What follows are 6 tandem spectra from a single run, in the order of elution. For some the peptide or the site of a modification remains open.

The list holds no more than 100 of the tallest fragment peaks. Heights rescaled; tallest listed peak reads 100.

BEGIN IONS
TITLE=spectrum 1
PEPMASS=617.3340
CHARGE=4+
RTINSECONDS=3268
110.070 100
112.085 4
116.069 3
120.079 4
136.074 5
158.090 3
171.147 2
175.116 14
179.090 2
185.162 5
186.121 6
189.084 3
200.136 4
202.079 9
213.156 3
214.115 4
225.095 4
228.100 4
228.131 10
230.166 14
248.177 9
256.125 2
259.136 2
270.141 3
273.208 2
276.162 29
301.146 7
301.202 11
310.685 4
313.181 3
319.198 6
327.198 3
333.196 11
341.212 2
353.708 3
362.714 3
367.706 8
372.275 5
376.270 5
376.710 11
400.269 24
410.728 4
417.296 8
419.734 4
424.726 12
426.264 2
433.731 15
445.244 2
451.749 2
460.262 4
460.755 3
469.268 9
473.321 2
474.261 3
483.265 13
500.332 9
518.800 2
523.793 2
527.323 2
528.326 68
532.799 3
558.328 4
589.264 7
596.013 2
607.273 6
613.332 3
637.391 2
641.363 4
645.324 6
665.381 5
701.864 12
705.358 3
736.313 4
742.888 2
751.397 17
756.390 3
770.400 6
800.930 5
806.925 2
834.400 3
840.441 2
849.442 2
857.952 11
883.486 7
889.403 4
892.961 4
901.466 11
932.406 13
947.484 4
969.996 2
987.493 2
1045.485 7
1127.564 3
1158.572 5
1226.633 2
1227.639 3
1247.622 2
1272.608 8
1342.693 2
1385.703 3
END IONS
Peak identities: 110.070 [Imm-H] | 112.085 [Imm-R-NH3] | 158.090 [y1-NH3] | 175.116 [y1] | 185.162 [internal VI-CO] | 186.121 [internal NV-CO] | 200.136 [internal VQ-CO] | 202.079 [internal SN] | 213.156 [internal VI] | 214.115 [internal NV] | 225.095 [internal HS] | 228.131 [internal VQ] | 230.166 [tag ion] | 259.136 [y2-NH3] | 273.208 [a1] | 276.162 [y2] | 301.146 [internal SNV] | 301.202 [b1] | 313.181 [internal NVV] | 327.198 [internal VIN] | 333.196 [b4²⁺] | 341.212 [internal INL] | 367.706 [b5-H2O²⁺] | 372.275 [a2] | 376.710 [b5²⁺] | 400.269 [b2] | 424.726 [b6-H2O²⁺] | 426.264 [internal NVVI] | 433.731 [b6²⁺] | 474.261 [b7-H2O²⁺] | 483.265 [b7²⁺] | 500.332 [a3] | 523.793 [b8-H2O²⁺] | 528.326 [b3] | 532.799 [b8²⁺] | 589.264 [y4-H2O] | 607.273 [y4] | 637.391 [a4] | 645.324 [y10²⁺] | 665.381 [b4] | 701.864 [y11²⁺] | 736.313 [y5] | 742.888 [y12-NH3²⁺] | 751.397 [y12²⁺] | 800.930 [y13²⁺] | 857.952 [y14²⁺] | 892.961 [y15-NH3²⁺] | 901.466 [y15²⁺] | 932.406 [y7-NH3] | 969.996 [y16²⁺] | 1045.485 [y8-NH3] | 1158.572 [y9-NH3] | 1272.608 [y10-NH3] | 1385.703 [y11-NH3]
What it could be:
#1 [TMT6plex]-AVQHSNVVINLIGREW[Oxidation]ETR (likely, 75%)
Precursor neutral mass: 2465.307 Da

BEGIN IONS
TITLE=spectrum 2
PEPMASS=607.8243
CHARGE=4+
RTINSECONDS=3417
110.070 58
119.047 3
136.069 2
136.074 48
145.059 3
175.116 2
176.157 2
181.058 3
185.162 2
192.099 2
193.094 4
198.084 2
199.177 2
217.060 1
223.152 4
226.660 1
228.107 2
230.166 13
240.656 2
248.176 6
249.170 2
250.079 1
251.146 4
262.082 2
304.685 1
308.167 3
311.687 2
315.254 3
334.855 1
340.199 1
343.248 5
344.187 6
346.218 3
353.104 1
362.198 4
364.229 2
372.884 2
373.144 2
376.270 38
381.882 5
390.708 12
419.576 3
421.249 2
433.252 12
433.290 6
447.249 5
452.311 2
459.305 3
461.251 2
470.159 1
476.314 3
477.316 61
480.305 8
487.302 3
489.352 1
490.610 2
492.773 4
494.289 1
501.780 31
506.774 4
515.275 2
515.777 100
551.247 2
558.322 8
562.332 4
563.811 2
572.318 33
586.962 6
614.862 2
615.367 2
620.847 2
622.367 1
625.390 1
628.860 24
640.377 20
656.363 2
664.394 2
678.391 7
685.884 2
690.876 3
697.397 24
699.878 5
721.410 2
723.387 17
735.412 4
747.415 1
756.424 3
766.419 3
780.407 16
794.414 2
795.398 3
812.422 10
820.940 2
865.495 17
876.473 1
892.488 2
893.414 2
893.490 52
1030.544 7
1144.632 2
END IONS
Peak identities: 110.070 [Imm-H] | 136.074 [Imm-Y] | 223.152 [internal IH-CO] | 230.166 [tag ion] | 240.656 [b2²⁺] | 251.146 [internal IH] | 262.082 [internal NM[Oxidation]] | 304.685 [b3²⁺] | 308.167 [internal GIH] | 311.687 [y3-H2O²⁺] | 315.254 [a1] | 340.199 [y4-H2O²⁺] | 343.248 [b1] | 344.187 [b7³⁺] | 362.198 [b4²⁺] | 364.229 [internal IHI] | 376.270 [y1] | 381.882 [b8³⁺] | 390.708 [b5²⁺] | 419.576 [b9³⁺] | 421.249 [internal GIHI] | 447.249 [b6²⁺] | 452.311 [a2] | 459.305 [y2-H2O] | 477.316 [y2] | 480.305 [b2] | 490.610 [b11³⁺] | 506.774 [b7-H2O²⁺] | 515.777 [b7²⁺] | 563.811 [b8-NH3²⁺] | 572.318 [b8²⁺] | 622.367 [y3-H2O] | 628.860 [b9²⁺] | 640.377 [y3] | 678.391 [b10²⁺] | 697.397 [y4] | 723.387 [b4] | 735.412 [b11²⁺] | 780.407 [b5] | 794.414 [y5-H2O] | 795.398 [y5-NH3] | 812.422 [y5] | 865.495 [a6] | 893.490 [b6] | 1030.544 [b7]
What it could be:
#1 [TMT6plex]-IHQDGIHILVNM[Oxidation]N[Deamidated]GYTK[TMT6plex] (probable, 90%)
Bond coverage: 16 of 16 | Source protein: UDP-N-acetylglucosamine--peptide N-acetylglucosaminyltransferase 110 kDa subunit (Ogt, Q8CGY8) | Precursor neutral mass: 2427.268 Da | Order taken from the database: none

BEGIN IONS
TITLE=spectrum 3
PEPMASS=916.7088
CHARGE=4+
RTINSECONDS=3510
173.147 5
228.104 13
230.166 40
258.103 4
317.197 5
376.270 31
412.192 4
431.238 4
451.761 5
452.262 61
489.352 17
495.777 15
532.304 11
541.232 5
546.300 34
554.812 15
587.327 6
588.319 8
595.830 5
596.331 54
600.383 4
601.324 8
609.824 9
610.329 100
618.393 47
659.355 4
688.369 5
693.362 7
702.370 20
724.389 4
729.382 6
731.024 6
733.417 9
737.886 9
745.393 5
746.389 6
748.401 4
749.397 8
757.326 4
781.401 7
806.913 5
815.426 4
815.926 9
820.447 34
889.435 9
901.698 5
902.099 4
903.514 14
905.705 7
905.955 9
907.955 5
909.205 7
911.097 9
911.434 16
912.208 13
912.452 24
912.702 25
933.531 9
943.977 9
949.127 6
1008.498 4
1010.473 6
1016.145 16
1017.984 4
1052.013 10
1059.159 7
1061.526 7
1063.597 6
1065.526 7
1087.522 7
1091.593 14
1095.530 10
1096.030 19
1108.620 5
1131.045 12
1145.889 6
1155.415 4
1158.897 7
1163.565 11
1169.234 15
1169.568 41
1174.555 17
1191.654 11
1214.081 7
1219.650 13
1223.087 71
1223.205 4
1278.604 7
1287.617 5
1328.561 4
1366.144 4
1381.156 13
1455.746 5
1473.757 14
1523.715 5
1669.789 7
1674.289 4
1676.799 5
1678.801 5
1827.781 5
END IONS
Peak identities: 230.166 [tag ion] | 258.103 [internal EQ] | 317.197 [b1] | 376.270 [y1] | 412.192 [internal PWQ] | 431.238 [b2] | 452.262 [b4²⁺] | 489.352 [y2] | 495.777 [b5²⁺] | 541.232 [internal PWQE] | 546.300 [b6²⁺] | 587.327 [internal NK[TMT6plex]N[Deamidated]] | 600.383 [y3-H2O] | 601.324 [b7-H2O²⁺] | 610.329 [b7²⁺] | 618.393 [y3] | 693.362 [b9-H2O²⁺] | 702.370 [b9²⁺] | 731.024 [b16³⁺] | 733.417 [y4] | 737.886 [b10²⁺] | 781.401 [b11²⁺] | 806.913 [y11-NH3²⁺] | 815.426 [y11²⁺] | 820.447 [y5] | 889.435 [b13²⁺] | 903.514 [b4] | 911.097 [b20³⁺] | 911.434 [b20³⁺ isotope] | 912.208 [parent-H2O⁴⁺] | 912.452 [parent-NH3⁴⁺] | 912.702 [parent-NH3⁴⁺ isotope] | 933.531 [y6] | 943.977 [y13²⁺] | 1008.498 [y14²⁺] | 1016.145 [b23³⁺] | 1017.984 [b15²⁺] | 1052.013 [y15²⁺] | 1059.159 [b24³⁺] | 1063.597 [a6] | 1087.522 [b16-NH3²⁺] | 1091.593 [b6] | 1095.530 [y16²⁺] | 1096.030 [b16²⁺] | 1131.045 [y17²⁺] | 1174.555 [y18²⁺] | 1191.654 [a7] | 1214.081 [y19-H2O²⁺] | 1219.650 [b7] | 1223.087 [y19²⁺] | 1278.604 [y20-NH3²⁺] | 1366.144 [b20²⁺] | 1381.156 [y22²⁺] | 1455.746 [y10-H2O] | 1473.757 [y10] | 1523.715 [b23²⁺]
What it could be:
#1 [TMT6plex]-SNK[TMT6plex]N[Deamidated]STQPSASSEQERPWQEISDEIK[TMT6plex] (confident, 98%)
Bond coverage: 20 of 25 | Source protein: NACHT and WD repeat domain-containing protein 2 (Nwd2, Q6P5U7) | Precursor neutral mass: 3662.806 Da | Order taken from the database: K3-N4, Q14-E15, P17-E20

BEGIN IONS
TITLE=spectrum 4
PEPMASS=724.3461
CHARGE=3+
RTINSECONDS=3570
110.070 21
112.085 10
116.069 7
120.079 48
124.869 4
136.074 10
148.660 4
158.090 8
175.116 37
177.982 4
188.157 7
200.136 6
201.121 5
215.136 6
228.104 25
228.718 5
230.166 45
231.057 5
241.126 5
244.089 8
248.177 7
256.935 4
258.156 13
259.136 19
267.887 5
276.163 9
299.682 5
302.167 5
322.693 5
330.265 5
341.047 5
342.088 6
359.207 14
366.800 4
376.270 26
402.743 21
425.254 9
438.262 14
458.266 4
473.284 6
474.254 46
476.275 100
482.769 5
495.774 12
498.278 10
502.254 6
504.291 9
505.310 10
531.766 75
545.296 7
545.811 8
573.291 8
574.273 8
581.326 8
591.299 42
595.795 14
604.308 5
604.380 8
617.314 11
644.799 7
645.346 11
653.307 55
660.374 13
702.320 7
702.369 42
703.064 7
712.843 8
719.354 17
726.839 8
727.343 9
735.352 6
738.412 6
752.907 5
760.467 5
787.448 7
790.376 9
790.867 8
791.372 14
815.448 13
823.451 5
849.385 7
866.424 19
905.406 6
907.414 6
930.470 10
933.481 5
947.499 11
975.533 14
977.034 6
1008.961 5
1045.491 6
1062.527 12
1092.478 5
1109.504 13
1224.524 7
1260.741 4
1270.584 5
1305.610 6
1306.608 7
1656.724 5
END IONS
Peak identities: 112.085 [Imm-R-NH3] | 120.079 [Imm-F] | 158.090 [y1-NH3] | 175.116 [y1] | 201.121 [internal SL] | 215.136 [internal LT] | 230.166 [tag ion] | 231.057 [internal DD] | 244.089 [internal DQ] | 258.156 [b2²⁺] | 259.136 [y2-NH3] | 276.163 [y2] | 302.167 [internal SLT] | 359.207 [b1] | 458.266 [y4-H2O] | 474.254 [b6²⁺] | 476.275 [y4] | 498.278 [b2-NH3] | 531.766 [b7²⁺] | 573.291 [y5-H2O] | 574.273 [y5-NH3] | 591.299 [y5] | 595.795 [b8²⁺] | 644.799 [b9-NH3²⁺] | 645.346 [b3-NH3] | 653.307 [b9²⁺] | 702.369 [b4-NH3] | 719.354 [y6] | 726.839 [b10²⁺] | 727.343 [b10²⁺ isotope] | 790.867 [b11²⁺] | 791.372 [b11²⁺ isotope] | 815.448 [b5-NH3] | 866.424 [y7] | 930.470 [b6-NH3] | 947.499 [b6] | 1045.491 [b7-NH3] | 1062.527 [b7] | 1092.478 [y9-NH3] | 1109.504 [y9] | 1224.524 [y10] | 1305.610 [b9] | 1306.608 [b9 isotope] | 1656.724 [y14]
What it could be:
#1 [TMT6plex]-ERFGIDDQDFQN[Deamidated]SLTR (confident, 99%)
Bond coverage: 11 of 15 | Source protein: Phosphatidylinositol 5-phosphate 4-kinase type-2 alpha (Pip4k2a, O70172) | Precursor neutral mass: 2170.016 Da | Order taken from the database: F3-D6, S13-L14

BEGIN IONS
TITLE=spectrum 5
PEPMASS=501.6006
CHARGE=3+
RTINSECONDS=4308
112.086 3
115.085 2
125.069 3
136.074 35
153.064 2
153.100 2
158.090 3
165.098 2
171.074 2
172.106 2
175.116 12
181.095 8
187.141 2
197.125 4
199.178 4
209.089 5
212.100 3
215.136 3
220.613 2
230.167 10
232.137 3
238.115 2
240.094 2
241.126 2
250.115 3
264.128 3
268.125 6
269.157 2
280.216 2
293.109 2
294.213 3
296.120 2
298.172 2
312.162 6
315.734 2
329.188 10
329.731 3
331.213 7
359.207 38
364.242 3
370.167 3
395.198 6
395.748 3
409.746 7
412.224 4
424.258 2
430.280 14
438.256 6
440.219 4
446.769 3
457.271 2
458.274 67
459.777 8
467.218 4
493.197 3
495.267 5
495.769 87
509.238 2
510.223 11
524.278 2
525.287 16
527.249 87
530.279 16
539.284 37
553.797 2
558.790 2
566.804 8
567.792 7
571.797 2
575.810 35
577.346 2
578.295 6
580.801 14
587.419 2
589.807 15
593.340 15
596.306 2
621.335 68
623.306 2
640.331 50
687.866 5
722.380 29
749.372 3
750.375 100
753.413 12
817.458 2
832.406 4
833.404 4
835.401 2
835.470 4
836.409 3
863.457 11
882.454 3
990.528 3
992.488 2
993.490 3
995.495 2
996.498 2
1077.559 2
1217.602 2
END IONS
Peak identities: 112.086 [Imm-R-NH3] | 136.074 [Imm-Y] | 153.100 [internal T[Dehydrated]P-CO] | 158.090 [y1-NH3] | 165.098 [y3²⁺] | 175.116 [y1] | 181.095 [internal T[Dehydrated]P] | 230.167 [tag ion] | 232.137 [y2] | 238.115 [internal T[Dehydrated]PG] | 264.128 [y5²⁺] | 293.109 [internal YE] | 296.120 [internal DT[Dehydrated]P] | 312.162 [y3-NH3] | 329.188 [y3] | 331.213 [a1] | 359.207 [b1] | 395.198 [y4-NH3] | 412.224 [y4] | 430.280 [a2] | 458.274 [b2] | 509.238 [y5-H2O] | 510.223 [y5-NH3] | 527.249 [y5] | 593.340 [a3] | 621.335 [b3] | 623.306 [y6-NH3] | 640.331 [y6] | 722.380 [a4] | 750.375 [b4] | 753.413 [y7] | 835.470 [a5] | 863.457 [b5] | 882.454 [y8]
What it could be:
#1 [TMT6plex]-EVYELLDT[Dehydrated]PGR (probable, 90%)
Bond coverage: 10 of 10 | Source protein: Bifunctional phosphoribosylaminoimidazole carboxylase/phosphoribosylaminoimidazole succinocarboxamide synthetase (Paics, Q9DCL9) | Precursor neutral mass: 1501.780 Da | Order taken from the database: none

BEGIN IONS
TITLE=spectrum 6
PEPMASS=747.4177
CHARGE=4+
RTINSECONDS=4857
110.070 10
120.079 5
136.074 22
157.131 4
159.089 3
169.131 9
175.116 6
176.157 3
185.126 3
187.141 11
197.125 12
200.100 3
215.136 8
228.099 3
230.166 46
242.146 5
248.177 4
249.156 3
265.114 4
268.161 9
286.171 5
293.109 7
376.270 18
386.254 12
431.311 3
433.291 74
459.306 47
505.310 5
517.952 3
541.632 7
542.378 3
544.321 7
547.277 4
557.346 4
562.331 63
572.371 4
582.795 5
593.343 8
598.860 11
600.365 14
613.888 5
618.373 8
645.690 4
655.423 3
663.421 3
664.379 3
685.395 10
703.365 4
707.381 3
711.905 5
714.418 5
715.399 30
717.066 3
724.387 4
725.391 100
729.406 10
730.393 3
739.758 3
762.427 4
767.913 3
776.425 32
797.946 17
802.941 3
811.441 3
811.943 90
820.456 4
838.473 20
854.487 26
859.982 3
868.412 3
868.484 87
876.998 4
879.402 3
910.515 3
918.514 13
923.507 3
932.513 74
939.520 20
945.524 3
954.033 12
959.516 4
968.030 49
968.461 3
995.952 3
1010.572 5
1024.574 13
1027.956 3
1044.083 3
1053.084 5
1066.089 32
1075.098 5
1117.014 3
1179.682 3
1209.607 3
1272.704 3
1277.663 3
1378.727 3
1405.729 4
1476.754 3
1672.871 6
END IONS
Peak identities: 136.074 [Imm-Y] | 157.131 [internal AL-CO] | 169.131 [internal PV-CO] | 185.126 [internal AL] | 187.141 [internal LT-CO] | 197.125 [internal PV] | 200.100 [internal QA] | 215.136 [internal LT] | 230.166 [tag ion] | 242.146 [internal LQ] | 265.114 [internal YE-CO] | 268.161 [internal ALT-H2O] | 286.171 [internal ALT] | 293.109 [internal YE] | 376.270 [y1] | 431.311 [a2] | 433.291 [y2] | 459.306 [b2] | 517.952 [b12³⁺] | 541.632 [b13³⁺] | 544.321 [y3-H2O] | 562.331 [y3] | 598.860 [b9²⁺] | 645.690 [b16³⁺] | 655.423 [b4] | 707.381 [y4-H2O] | 711.905 [b11²⁺] | 717.066 [b18³⁺] | 725.391 [y4] | 767.913 [b12-NH3²⁺] | 776.425 [b12²⁺] | 802.941 [b13-H2O²⁺] | 811.943 [b13²⁺] | 820.456 [y5-H2O] | 838.473 [y5] | 868.484 [b14²⁺] | 923.507 [b15-H2O²⁺] | 932.513 [b15²⁺] | 939.520 [y6] | 959.516 [b16-NH3²⁺] | 968.030 [b16²⁺] | 1024.574 [b17²⁺] | 1066.089 [b18-H2O²⁺] | 1075.098 [b18²⁺] | 1179.682 [b9-NH3]
What it could be:
#1 TK[TMT6plex]PVTGNLRPEEALQALTIYEGK[TMT6plex] (confident, 99%)
Bond coverage: 15 of 22 | Source protein: Cytoplasmic dynein 1 heavy chain 1 (Dync1h1, Q9JHU4) | Precursor neutral mass: 2985.642 Da | Order taken from the database: T1-K2, P3-V4, T5-R9, P10-E11

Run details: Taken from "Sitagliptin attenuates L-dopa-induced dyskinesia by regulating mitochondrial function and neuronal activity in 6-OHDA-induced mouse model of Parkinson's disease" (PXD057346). The sample was sourced from Mus musculus. Recorded for this sample: run type: fraction series; material: striatum; mixed conditions: vehicle + L-dopa and sitagliptin + L-dopa; fraction: fraction 09. Peptides were produced with trypsin as the protease. The mass spectrometer used was Orbitrap Exploris 240, with HCD as the fragmentation method.